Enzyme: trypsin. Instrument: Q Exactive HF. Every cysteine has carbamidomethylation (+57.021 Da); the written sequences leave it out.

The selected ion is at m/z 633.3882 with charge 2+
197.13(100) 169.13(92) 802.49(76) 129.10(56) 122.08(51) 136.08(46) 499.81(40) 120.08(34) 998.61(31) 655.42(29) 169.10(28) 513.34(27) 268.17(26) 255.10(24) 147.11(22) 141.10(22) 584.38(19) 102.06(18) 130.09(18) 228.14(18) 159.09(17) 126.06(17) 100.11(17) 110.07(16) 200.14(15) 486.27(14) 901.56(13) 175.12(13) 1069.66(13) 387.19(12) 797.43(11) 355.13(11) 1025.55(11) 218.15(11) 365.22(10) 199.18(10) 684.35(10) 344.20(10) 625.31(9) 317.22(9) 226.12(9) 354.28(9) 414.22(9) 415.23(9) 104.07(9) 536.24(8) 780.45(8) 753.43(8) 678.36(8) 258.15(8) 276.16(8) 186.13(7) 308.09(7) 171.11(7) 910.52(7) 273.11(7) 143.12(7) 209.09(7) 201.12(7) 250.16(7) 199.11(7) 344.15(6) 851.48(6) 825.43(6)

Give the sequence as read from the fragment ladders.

The precursor has m/z 633.3882 and charge 2+, which gives a neutral mass of 1264.762 Da.

y series, read from the C-terminus, starting from water plus a proton (19.018):
y1 147.11: +128.09 = K
y2 218.15: +71.04 = A
y3 317.22: +99.07 = V
y5 513.34: +196.12 = a gap that fits P + V (order open)
y6 584.38: +71.04 = A
y7 655.42: +71.04 = A
y8 802.49: +147.07 = F
y9 901.56: +99.07 = V
y10 998.61: +97.05 = P
y11 1069.66: +71.05 = A
From the end of the y ladder to the whole peptide (MH+): 196.11 = a gap that fits P + V (order open)

b series | from N-terminus | start H+ (1.007):
b2 197.13: +196.12 = a gap that fits P + V (order open)
b3 268.17: +71.04 = A
b4 365.22: +97.05 = P
b ion 753.43: +388.21 = a stretch of undetermined residues

Reading, N- to C-terminus: [196.12 Da]APVFAA[196.12 Da]VAK (unresolved stretches are given as masses).

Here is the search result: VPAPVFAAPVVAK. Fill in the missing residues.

Gap 196.12 -> VP (196.121)
Gap 196.12 -> PV (196.121)
Total: 1264.754 Da calculated, 1264.762 Da from the precursor.

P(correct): 99%
Annotation: y1 = 147.11, y2 = 218.15, y3 = 317.22, y5 = 513.34, y6 = 584.38, y7 = 655.42, y8 = 802.49, y9 = 901.56, y10 = 998.61, y10^2 = 499.81, y11 = 1069.66, b2 = 197.13, b3 = 268.17, b4 = 365.22, b8 = 753.43, y1-H2O = 129.10, y1-NH3 = 130.09, y2-H2O = 200.14, y2-NH3 = 201.12, b3-H2O = 250.16, a2 = 169.13, PA-CO internal = 141.10, VA-CO internal = 143.12, PA internal = 169.10, VA internal = 171.11, PVF internal = 344.20, APVF internal = 415.23, PVFAA internal = 486.27, Imm-F = 120.08